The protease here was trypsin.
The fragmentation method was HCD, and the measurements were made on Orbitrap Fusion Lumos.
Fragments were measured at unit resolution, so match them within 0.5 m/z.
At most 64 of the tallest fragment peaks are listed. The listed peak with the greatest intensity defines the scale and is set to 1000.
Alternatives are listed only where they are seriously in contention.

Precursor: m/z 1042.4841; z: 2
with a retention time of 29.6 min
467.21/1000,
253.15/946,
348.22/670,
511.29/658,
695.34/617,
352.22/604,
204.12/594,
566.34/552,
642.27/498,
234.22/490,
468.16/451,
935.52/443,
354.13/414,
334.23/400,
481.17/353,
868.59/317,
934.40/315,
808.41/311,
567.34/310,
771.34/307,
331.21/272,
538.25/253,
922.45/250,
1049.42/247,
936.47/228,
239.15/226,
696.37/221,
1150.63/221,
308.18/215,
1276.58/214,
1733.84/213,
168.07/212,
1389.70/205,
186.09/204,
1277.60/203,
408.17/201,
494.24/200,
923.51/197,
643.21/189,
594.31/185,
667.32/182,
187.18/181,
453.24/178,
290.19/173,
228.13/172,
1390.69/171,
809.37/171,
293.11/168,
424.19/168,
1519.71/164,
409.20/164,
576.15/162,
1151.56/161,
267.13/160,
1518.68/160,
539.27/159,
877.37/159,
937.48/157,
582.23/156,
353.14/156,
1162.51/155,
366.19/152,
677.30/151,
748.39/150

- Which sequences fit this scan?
  LTHDVELNLDYEMYNSK
Probability correct: 0.99

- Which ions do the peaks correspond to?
  y2 = 234.22 | y3-NH3 = 331.21 | b3-H2O = 334.23 | y3 = 348.22 | b3 = 352.22 | b3 isotope = 353.14 | b4 = 467.21 | y4-NH3 = 494.24 | y4 = 511.29 | a5 = 538.25 | b5 = 566.34 | y9^2 = 582.23 | y5 = 642.27 | y5 isotope = 643.21 | a6 = 667.32 | b6-H2O = 677.30 | b6 = 695.34 | b6 isotope = 696.37 | y6 = 771.34 | b7 = 808.41 | b7 isotope = 809.37 | b8 = 922.45 | y7 = 934.40 | y15^2 = 935.52 | y8 = 1049.42 | b10 = 1150.63 | b10 isotope = 1151.56 | y9 = 1162.51 | y10 = 1276.58 | y10 isotope = 1277.60 | y11 = 1389.70 | y11 isotope = 1390.69 | y12 = 1518.68 | y12 isotope = 1519.71